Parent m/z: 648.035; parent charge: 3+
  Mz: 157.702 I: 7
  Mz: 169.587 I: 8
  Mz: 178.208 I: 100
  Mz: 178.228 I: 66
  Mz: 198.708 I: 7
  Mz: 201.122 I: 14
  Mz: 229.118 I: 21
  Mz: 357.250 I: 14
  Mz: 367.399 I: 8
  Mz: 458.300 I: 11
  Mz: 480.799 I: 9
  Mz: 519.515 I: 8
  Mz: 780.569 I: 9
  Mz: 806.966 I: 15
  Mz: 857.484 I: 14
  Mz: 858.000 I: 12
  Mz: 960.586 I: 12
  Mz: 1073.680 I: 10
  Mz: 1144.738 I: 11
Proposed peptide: VETPLEEAIK(+114.04)FLTPLK
Probability correct: 0.90
Alternative assignments: none found
Mods: a diglycine remnant of ubiquitin on K10 | Calculated mass: 1941.0823 Da | Bonds covered: 6 of 15 | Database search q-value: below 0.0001 | From protein: N-alpha-acetyltransferase 15, NatA auxiliary subunit (NAA15, Q9BXJ9) | Residues: 650-665 | Order taken from the database: V1-E2, P4-A8, K10-L12, P14-K16
Peak labels: 229.118 [b2] | 806.966 [y13^2] | 857.484 [y14^2] | 357.250 [y3] | 201.122 [a2] | 960.586 [y7] | 458.300 [y4] | 1073.680 [y8] | 480.799 [y7^2]

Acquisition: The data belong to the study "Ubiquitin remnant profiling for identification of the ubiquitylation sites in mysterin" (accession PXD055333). Organism(s): Homo sapiens. HEK293T lysates trypsin-digested; K-ε-GG ubiquitin remnant peptides enriched (PTMScan kit); EASY-nLC 1200 C18 120-min gradient; Orbitrap Fusion Lumos DDA, HCD 30%. Recorded for this sample: strain: HEK293T; material: cells; extract: K-ε-GG ubiquitin remnant peptide enrichment. Cleavage enzyme: trypsin. Instrument = Orbitrap Fusion Lumos; fragmentation = HCD.